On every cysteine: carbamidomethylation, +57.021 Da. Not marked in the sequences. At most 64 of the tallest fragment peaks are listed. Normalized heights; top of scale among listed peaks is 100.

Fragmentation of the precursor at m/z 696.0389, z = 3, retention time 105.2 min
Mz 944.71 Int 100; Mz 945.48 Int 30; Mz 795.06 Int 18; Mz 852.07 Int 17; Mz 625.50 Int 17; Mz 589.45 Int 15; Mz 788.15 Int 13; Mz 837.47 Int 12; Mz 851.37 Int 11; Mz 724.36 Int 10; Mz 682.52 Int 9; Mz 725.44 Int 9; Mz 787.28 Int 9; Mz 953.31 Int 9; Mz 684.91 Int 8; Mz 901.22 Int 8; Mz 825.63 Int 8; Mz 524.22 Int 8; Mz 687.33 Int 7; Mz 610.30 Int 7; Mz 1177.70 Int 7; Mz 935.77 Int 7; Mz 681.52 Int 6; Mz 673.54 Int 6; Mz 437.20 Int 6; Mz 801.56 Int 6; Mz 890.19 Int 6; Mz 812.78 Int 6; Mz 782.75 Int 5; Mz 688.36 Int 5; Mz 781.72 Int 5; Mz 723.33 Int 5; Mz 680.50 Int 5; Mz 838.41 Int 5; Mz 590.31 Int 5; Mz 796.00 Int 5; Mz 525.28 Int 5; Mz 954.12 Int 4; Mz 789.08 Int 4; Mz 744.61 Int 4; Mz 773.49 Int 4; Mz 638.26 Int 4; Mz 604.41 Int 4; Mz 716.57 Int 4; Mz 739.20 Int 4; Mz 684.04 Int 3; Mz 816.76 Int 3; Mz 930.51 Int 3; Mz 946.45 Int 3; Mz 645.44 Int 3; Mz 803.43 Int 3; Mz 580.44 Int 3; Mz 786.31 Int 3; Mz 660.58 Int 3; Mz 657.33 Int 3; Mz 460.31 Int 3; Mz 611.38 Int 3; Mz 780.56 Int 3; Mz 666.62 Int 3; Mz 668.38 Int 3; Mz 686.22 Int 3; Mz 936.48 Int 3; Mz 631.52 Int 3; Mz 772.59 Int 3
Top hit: VVSVLTVVHQDWLNGKEY - 99%
Precursor error: +2.6 ppm
Backbone bonds with an ion: 8 of 17
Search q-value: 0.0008
Species: Homo sapiens
Measured neutral mass: 2085.095 Da
Cleavage: one end was not made by the enzyme
Order not shown by the fragments: S3-V4, T6-V8, H9-D11, N14-E17
Peak annotations:
Mz 944.71 Int 100 (y16^2); Mz 945.48 Int 30 (?); Mz 795.06 Int 18 (y13^2); Mz 852.07 Int 17 (?); Mz 625.50 Int 17 (?); Mz 589.45 Int 15 (b11^2); Mz 788.15 Int 13 (?); Mz 837.47 Int 12 (?); Mz 851.37 Int 11 (y14^2); Mz 724.36 Int 10 (?); Mz 682.52 Int 9 (b12^2); Mz 725.44 Int 9 (?); Mz 787.28 Int 9 (b14-18^2 or b14-17^2); Mz 953.31 Int 9 (b17^2); Mz 684.91 Int 8 (?); Mz 901.22 Int 8 (?); Mz 825.63 Int 8 (?); Mz 524.22 Int 8 (?); Mz 687.33 Int 7 (?); Mz 610.30 Int 7 (y5); Mz 1177.70 Int 7 (b11); Mz 935.77 Int 7 (?); Mz 681.52 Int 6 (?); Mz 673.54 Int 6 (?); Mz 437.20 Int 6 (?); Mz 801.56 Int 6 (?); Mz 890.19 Int 6 (?); Mz 812.78 Int 6 (?); Mz 782.75 Int 5 (?); Mz 688.36 Int 5 (?); Mz 781.72 Int 5 (?); Mz 723.33 Int 5 (y6); Mz 680.50 Int 5 (?); Mz 838.41 Int 5 (?); Mz 590.31 Int 5 (?); Mz 796.00 Int 5 (?); Mz 525.28 Int 5 (?); Mz 954.12 Int 4 (?); Mz 789.08 Int 4 (?); Mz 744.61 Int 4 (?); Mz 773.49 Int 4 (?); Mz 638.26 Int 4 (?); Mz 604.41 Int 4 (?); Mz 716.57 Int 4 (?); Mz 739.20 Int 4 (?); Mz 684.04 Int 3 (?); Mz 816.76 Int 3 (?); Mz 930.51 Int 3 (?); Mz 946.45 Int 3 (?); Mz 645.44 Int 3 (y10^2); Mz 803.43 Int 3 (?); Mz 580.44 Int 3 (?); Mz 786.31 Int 3 (?); Mz 660.58 Int 3 (?); Mz 657.33 Int 3 (?); Mz 460.31 Int 3 (?); Mz 611.38 Int 3 (y5 M+1); Mz 780.56 Int 3 (?); Mz 666.62 Int 3 (?); Mz 668.38 Int 3 (?); Mz 686.22 Int 3 (?); Mz 936.48 Int 3 (?); Mz 631.52 Int 3 (?); Mz 772.59 Int 3 (?)

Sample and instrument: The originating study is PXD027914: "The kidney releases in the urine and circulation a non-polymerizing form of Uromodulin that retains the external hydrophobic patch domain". Sample species: Homo sapiens. Sample conditions: method: Orbitrap Fusion Lumos, trypsin digest, CID. The protease here was trypsin. The data were collected using CID fragmentation. Low-resolution MS/MS; allow 0.5 m/z on fragment masses.